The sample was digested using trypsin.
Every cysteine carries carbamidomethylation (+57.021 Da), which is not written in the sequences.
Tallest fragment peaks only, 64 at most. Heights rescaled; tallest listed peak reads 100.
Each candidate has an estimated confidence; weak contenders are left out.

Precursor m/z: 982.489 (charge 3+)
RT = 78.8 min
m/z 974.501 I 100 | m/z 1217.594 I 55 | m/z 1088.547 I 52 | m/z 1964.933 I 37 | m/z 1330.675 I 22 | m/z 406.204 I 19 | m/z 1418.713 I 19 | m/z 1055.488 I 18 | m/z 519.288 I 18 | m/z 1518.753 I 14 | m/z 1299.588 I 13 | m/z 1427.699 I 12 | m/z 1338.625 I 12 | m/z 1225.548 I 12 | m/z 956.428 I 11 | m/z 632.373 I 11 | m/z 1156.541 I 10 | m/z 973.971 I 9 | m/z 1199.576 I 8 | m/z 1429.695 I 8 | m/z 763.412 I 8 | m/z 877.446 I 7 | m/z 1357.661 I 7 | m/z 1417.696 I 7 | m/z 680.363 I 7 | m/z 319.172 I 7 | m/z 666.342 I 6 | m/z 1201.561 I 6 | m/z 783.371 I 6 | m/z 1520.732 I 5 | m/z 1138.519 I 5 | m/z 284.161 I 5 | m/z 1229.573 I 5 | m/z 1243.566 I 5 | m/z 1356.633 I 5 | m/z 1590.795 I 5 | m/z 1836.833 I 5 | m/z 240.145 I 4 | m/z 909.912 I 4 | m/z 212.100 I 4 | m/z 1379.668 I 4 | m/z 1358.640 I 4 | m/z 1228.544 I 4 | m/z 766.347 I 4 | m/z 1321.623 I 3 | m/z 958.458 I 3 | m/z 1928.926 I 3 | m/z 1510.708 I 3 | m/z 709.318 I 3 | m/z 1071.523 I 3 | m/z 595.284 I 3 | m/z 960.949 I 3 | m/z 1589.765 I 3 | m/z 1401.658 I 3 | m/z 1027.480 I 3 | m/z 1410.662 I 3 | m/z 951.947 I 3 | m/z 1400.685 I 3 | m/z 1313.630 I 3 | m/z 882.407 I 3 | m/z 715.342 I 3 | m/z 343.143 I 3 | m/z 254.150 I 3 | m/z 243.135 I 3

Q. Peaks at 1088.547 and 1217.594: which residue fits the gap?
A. The distance between the peaks is 129.047, which fits the residue mass of glutamate (E), 129.043.

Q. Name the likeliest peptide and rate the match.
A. {"GTLEGHNGW(kyn)VTSLATSLENPNMLLSGSR": "highly likely"}

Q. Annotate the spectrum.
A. {"y9": 974.501, "y11": 1217.594, "y10": 1088.547, "y12": 1330.675, "y4": 406.204, "b10": 1055.488, "y5": 519.288, "y14": 1518.753, "b14": 1427.699, "b13-18": 1338.625, "b12-18": 1225.548, "b9": 956.428, "y6": 632.373, "b11": 1156.541, "y11-18": 1199.576, "y7": 763.412, "y8": 877.446, "y13": 1417.696, "y3": 319.172, "b11-18": 1138.519, "b12": 1243.566, "b13": 1356.633, "int. NP": 212.100, "b8": 766.347, "b15-18": 1510.708, "b7": 709.318, "y10-17": 1071.523, "b6": 595.284, "b14-17": 1410.662, "y13-17": 1400.685, "int. PNM": 343.143, "b3-18": 254.150, "int. LE": 243.135}

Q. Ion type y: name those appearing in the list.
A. y3, y4, y5, y6, y7, y8, y9, y10, y11, y12, y13 and y14.

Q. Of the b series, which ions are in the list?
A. b6, b7, b8, b9, b10, b11, b12, b13 and b14.

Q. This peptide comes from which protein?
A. Guanine nucleotide-binding protein subunit beta-like protein (SMACR_07639, A0A8S9A073), residues 9 to 36.